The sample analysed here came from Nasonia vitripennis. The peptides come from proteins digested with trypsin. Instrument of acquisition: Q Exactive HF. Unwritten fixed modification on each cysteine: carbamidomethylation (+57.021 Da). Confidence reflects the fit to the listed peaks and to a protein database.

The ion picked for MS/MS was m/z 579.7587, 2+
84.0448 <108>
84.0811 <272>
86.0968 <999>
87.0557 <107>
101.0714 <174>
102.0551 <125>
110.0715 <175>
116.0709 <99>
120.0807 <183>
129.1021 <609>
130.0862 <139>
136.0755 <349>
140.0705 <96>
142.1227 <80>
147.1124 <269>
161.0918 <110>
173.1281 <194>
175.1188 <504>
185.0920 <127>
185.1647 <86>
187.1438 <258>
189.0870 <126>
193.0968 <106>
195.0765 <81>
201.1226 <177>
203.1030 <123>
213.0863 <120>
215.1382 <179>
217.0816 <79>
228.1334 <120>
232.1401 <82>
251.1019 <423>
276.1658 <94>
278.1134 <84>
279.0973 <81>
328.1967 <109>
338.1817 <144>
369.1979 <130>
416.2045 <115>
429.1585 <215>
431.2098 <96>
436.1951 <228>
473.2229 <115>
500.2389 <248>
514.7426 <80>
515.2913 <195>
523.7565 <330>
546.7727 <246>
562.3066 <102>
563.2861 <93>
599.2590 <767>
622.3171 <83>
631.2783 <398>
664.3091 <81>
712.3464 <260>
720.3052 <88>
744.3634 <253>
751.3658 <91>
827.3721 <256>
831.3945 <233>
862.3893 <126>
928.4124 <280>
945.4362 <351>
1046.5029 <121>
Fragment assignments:
84.04: immonium E-H2O
86.10: immonium L/I
102.06: a1
136.08: immonium Y
175.12: y1
203.10: a2
213.09: b2-H2O
276.17: y2
429.16: b4-H2O
431.21: internal-TTDI
436.20: y3
599.26: y4
712.35: y5
827.37: y6
928.41: y7
Proposed peptide: ETTDIYCTR, firm, 99%
PTMs: only the fixed ones; Formula: C47H75N13O19S; Precursor error: +0.5 ppm; Cleavages seen: 7 of 8; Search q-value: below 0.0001; Protein's organism: Nasonia vitripennis; Measured neutral mass: 1157.503 Da; Order not fixed by the main ion series: E1-T2